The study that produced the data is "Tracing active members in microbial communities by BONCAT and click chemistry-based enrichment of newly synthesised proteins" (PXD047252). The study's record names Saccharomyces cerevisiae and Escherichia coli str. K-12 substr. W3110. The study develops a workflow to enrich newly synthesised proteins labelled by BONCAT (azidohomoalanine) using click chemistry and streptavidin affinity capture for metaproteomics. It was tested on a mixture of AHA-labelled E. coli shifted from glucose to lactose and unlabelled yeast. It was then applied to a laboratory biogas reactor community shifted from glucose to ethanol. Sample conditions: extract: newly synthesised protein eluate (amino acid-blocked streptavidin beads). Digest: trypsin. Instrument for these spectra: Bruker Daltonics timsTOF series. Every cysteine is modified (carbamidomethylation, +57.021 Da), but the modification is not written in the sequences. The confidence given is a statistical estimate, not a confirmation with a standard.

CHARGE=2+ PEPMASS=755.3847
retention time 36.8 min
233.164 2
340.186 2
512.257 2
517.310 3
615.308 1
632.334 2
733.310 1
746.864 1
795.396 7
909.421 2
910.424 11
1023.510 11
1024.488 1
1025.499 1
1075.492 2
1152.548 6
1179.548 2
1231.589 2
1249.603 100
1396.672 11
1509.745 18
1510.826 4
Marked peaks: y4 at 517.310, y5 at 632.334, y6 at 795.396, y7 at 910.424, y8 at 1023.510, y8++ at 512.257, y9 at 1152.548, y10 at 1249.603, y11 at 1396.672, y5-NH3 at 615.308, y10-H2O at 1231.589, a2 at 233.164, precursor-NH3++ at 746.864, precursor at 1509.745, internal PEI at 340.186
Ranked matches:
- IFPEIDYDKVDR	0.99
Formula: C69H104N16O22
Monoisotopic mass: 1508.7511 Da
Matched intensity: 93%
Cleavages seen: 8 of 11
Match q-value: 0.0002
From protein: Large ribosomal subunit protein uL5 (rplE, P62401)
Protein's organism: Escherichia coli
Specificity: one end was not made by the enzyme
Order not fixed by the main ion series: K9-R12